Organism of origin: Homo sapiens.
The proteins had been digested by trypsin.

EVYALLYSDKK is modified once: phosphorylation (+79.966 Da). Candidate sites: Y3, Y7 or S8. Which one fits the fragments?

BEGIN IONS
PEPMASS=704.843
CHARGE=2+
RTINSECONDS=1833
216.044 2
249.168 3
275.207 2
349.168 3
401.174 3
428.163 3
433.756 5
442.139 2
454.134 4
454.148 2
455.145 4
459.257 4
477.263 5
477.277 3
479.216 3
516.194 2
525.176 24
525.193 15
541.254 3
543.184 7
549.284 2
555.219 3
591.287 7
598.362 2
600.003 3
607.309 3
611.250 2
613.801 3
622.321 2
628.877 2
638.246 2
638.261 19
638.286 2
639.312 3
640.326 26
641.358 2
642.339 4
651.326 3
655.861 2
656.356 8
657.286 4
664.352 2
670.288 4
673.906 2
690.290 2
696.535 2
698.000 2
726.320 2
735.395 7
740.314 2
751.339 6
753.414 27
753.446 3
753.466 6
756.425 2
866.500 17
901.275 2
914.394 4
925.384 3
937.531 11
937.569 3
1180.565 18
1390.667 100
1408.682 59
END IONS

y6 at 753.414, y7 at 866.500 and y8 at 937.531 can be explained by Y3 but not by Y7. Checked against y6 at 753.414, y7 at 866.500 and y8 at 937.531: Y3 fits, no fit for S8. The answer is Y3, corresponding to EVY[Phospho]ALLYSDKK.

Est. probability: 99%
Peak labels:
  275.207 y2
  433.756 y7²⁺
  454.134 b3-H2O
  459.257 y4-H2O
  477.263 y4
  479.216 int. LYSD
  525.176 b4-H2O
  543.184 b4
  622.321 y5-H2O
  638.261 b5-H2O
  640.326 y5
  655.861 parent-H3PO4²⁺
  735.395 y6-H2O
  751.339 b6-H2O
  753.414 y6
  866.500 y7
  914.394 b7-H2O
  937.531 y8
  1180.565 y9
  1408.682 parent